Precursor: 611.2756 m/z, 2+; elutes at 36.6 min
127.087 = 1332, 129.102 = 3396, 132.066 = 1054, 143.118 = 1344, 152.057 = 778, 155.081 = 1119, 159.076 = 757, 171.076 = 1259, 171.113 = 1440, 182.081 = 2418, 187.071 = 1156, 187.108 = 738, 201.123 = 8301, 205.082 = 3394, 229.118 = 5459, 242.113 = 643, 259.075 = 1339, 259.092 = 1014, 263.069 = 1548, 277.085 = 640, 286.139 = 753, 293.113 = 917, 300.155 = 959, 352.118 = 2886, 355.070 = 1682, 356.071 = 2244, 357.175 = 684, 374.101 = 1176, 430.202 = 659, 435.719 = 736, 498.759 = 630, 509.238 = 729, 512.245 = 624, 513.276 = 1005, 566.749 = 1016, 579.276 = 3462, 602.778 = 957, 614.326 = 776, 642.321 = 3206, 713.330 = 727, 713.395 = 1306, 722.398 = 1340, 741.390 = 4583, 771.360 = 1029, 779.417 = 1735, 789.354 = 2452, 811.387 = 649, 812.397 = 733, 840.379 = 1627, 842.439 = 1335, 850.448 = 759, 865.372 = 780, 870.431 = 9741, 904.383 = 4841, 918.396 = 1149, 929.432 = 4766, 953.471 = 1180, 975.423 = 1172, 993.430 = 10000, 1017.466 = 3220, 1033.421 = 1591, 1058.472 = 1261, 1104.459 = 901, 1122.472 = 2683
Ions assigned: {"y(2)-H2O": 187.071, "a(2)": 201.123, "y(2)": 205.082, "b(2)": 229.118, "internal EM[+15.9949]-H2O": 259.075, "internal M[+15.9949]D": 263.069, "internal EM[+15.9949]": 277.085, "b(3)": 286.139, "y(3)": 352.118, "b(4)": 357.175, "b(8)^2": 435.719, "b(9)^2": 509.238, "b(5)": 513.276, "b(10)^2": 566.749, "precursor-CH4SO^2": 579.276, "a(6)": 614.326, "b(6)": 642.321, "a(7)": 713.395, "b(7)": 741.390, "a(8)": 842.439, "y(7)": 865.372, "b(8)": 870.431, "y(8)-H2O": 918.396, "y(9)-CH4SO": 929.432, "b(9)-CH4SO": 953.471, "y(9)-H2O": 975.423, "y(9)": 993.430, "b(9)": 1017.466, "y(10)-CH4SO": 1058.472, "y(10)-H2O": 1104.459, "y(10)": 1122.472}
Suggested sequence: VEGAREVEM[+15.9949]DA
Posterior probability: 99%
Mods: oxidation on M9; Theoretical neutral mass: 1220.5343 Da; Protein match: Carbamoyl-phosphate synthase [ammonia], mitochondrial (CPS1, P31327); Location: 1170-1180; Observed mass: 1220.537 Da; Order not fixed by the main ion series: none

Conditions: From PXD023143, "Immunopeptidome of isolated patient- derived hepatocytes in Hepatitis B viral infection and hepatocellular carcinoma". The sample was prepared from Homo sapiens. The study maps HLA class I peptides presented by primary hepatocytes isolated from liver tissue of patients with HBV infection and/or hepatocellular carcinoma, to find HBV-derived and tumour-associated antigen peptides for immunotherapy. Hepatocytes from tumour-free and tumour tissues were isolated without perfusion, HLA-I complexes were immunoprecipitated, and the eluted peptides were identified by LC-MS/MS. Sample conditions: extract: HLA-I bound peptides (immunoprecipitation). No protease was added before measurement. These are HCD spectra acquired on Orbitrap Fusion Lumos.